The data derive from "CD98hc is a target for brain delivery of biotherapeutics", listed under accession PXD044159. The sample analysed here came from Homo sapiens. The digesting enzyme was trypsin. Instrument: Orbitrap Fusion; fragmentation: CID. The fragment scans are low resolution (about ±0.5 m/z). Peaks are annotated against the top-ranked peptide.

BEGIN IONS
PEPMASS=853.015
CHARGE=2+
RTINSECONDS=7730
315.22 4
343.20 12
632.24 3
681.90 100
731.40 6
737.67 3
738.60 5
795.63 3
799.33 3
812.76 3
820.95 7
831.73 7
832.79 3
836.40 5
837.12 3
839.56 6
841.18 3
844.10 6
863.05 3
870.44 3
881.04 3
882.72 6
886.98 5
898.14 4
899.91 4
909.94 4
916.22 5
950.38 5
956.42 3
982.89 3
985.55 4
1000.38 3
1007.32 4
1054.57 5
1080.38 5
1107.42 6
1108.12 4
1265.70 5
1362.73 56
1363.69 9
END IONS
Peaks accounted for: 731.40: y7, 1054.57: y10, 1265.70: y13, 1362.73: y14, 681.90: y14++, 343.20: b1, 315.22: a1, 844.10: p-H2O++, 1363.69: y14 13C
Best hit: [TMT6plex]-LPPGGPLLPSASLTR
Chance of being right: 0.90
Alternative assignments: none
Modifications: a TMT 6/10/11-plex tag on the N-terminus | Monoisotopic mass: 1704.0137 Da | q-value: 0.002 | Source protein: CREB-regulated transcription coactivator 1 (CRTC1, Q6UUV9) | Position in protein: 392-406 | Taxon: Homo sapiens | Precursor neutral mass: 1704.015 Da | Residues whose order the peaks leave open: P3-G5, P6-L8, P9-R15